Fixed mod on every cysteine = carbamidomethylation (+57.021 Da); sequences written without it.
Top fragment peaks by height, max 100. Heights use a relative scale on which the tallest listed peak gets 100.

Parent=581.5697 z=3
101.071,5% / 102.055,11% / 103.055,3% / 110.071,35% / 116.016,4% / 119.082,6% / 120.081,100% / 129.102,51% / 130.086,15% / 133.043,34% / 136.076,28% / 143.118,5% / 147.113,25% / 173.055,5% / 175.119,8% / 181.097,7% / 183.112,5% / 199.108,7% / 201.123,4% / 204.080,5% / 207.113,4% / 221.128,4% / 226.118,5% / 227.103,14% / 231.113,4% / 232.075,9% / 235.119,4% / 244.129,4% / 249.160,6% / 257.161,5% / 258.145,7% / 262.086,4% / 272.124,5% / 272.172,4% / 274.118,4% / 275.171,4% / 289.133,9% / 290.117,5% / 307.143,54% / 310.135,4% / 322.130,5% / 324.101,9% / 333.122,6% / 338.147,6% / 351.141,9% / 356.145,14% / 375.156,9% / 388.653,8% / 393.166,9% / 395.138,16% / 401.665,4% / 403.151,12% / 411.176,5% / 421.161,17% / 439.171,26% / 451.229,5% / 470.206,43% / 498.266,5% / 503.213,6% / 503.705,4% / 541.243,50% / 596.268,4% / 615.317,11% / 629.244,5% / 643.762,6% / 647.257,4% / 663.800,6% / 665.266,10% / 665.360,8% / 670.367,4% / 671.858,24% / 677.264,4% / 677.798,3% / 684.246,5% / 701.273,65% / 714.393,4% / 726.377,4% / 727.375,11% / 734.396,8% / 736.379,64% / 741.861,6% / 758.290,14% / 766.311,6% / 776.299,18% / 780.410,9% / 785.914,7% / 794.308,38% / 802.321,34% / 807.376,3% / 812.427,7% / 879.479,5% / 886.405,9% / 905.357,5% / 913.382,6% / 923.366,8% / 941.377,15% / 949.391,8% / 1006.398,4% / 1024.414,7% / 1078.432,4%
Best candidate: (+27.99)-SWHPEEFTCAYCK
Confidence: 0.65
Lower-ranked matches: anything else (prob. 0.35)
Peak annotations:
147.113,y_1
307.143,y_2
470.206,y_3
541.243,y_4
701.273,y_5
351.141,y_5(2+)
802.321,y_6
401.665,y_6(2+)
949.391,y_7
1078.432,y_8
439.171,b_3
665.266,b_5
794.308,b_6
941.377,b_7
129.102,y_1-H2O
130.086,y_1-NH3
289.133,y_2-H2O
290.117,y_2-NH3
684.246,y_5-NH3
643.762,y_10-H2O(2+)
421.161,b_3-H2O
647.257,b_5-H2O
776.299,b_6-H2O
388.653,b_6-H2O(2+)
923.366,b_7-H2O
1024.414,b_8-H2O
274.118,a_2
411.176,a_3
766.311,a_6
913.382,a_7
199.108,int(PE-CO)
204.080,int(CA-CO)
227.103,int(PE)
232.075,int(CA)
235.119,int(HP)
262.086,int(TC)
324.101,int(YC)
333.122,int(TCA)
356.145,int(PEE)
395.138,int(CAY)
503.213,int(PEEF)
102.055,immonium E
110.071,immonium H
120.081,immonium F
133.043,immonium C(cam)
136.076,immonium Y

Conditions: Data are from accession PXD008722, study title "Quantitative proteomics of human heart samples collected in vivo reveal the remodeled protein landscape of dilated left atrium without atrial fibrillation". Material from Homo sapiens was analysed. Sample conditions: material: right atrium biopsy; clinical group: mitral valve regurgitation; fraction: 2. enzyme=trypsin. Run on Q Exactive, fragmented with HCD.